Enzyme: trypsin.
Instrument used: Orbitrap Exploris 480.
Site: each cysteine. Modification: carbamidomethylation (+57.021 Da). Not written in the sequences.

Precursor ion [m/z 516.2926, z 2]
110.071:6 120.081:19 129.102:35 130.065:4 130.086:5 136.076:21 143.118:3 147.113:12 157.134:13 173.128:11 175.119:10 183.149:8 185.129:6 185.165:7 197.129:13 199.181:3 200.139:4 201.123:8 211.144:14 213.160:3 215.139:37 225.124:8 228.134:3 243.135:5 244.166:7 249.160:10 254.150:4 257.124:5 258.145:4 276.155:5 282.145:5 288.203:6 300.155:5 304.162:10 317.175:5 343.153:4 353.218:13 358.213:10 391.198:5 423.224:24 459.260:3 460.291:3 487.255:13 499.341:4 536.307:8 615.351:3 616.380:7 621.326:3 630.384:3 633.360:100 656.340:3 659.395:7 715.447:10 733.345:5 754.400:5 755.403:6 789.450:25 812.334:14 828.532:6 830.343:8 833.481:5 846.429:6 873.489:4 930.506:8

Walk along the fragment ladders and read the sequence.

The neutral mass is 1030.571 Da for the 2+ precursor at m/z 516.2926.

Take water plus a proton (19.018) as the start and read the y series from the C-terminus:
y1 147.113: +128.095 = K
y2 276.155: +129.042 = E
y3 423.224: +147.069 = F
y4 536.307: +113.083 = L/I
y5 633.360: +97.053 = P
y? 789.450: +156.090 = a gap, perhaps R, or G + V
Gap between the last y ion and the whole peptide (MH+): 242.13 = a gap, perhaps E + L/I, or K + N

Beginning at a proton (1.007), read the b ions from the N-terminus:
b2 243.135: +242.128 = a gap, perhaps E + L/I, or K + N
b3 300.155: +57.020 = G

b 300.155 plus y 633.360 differs from the neutral mass plus two protons by 99.07 = V

Putting the steps together: (242.128 Da)GVPLFEK. This is not a full sequence. Each L may be isoleucine.

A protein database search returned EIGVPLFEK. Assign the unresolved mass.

Gap 242.128 -> EI (242.127)
Calculated mass 1030.570 Da; observed 1030.571 Da.

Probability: 99%
Fragment matches:
mz,ion
120.081,imm(F)
129.102,y1-H2O
130.086,y1-NH3
147.113,y1
183.149,PL-CO internal
197.129,VP internal
211.144,PL internal
215.139,a2
225.124,b2-H2O
243.135,b2
254.150,GVP internal
258.145,y2-H2O
276.155,y2
282.145,b3-H2O
300.155,b3
358.213,PLF internal
423.224,y3
487.255,PLFE internal
536.307,y4
615.351,y5-H2O
633.360,y5
789.450,y7